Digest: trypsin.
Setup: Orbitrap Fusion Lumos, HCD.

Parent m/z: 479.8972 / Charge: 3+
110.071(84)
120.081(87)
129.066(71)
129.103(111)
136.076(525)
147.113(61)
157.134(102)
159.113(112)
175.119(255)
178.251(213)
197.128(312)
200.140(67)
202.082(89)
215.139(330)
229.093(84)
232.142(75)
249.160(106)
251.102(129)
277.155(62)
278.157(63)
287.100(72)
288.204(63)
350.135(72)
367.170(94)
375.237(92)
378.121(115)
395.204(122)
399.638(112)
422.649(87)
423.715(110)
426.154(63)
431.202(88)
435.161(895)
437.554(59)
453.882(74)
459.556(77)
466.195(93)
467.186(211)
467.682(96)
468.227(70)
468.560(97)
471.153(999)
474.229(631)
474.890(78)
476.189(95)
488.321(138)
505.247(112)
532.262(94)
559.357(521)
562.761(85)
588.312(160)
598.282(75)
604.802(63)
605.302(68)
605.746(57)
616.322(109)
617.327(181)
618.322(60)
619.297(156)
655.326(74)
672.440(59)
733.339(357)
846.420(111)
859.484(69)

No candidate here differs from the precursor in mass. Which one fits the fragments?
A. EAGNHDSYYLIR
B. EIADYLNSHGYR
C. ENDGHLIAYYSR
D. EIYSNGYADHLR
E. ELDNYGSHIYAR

Answer: B

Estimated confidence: 99%
Fragment ions: Y immonium = 136.076 | y6 = 733.339 | a2 = 215.139 | y1 = 175.119 | y5 = 619.297 | y3 = 395.204 | y8(2+) = 505.247 | y7 = 846.420 | y7(2+) = 423.715 | y6(2+) = 367.170 | y4 = 532.262 | y9(2+) = 562.761 | H immonium = 110.071 | y10(2+) = 598.282 | internal ADY = 350.135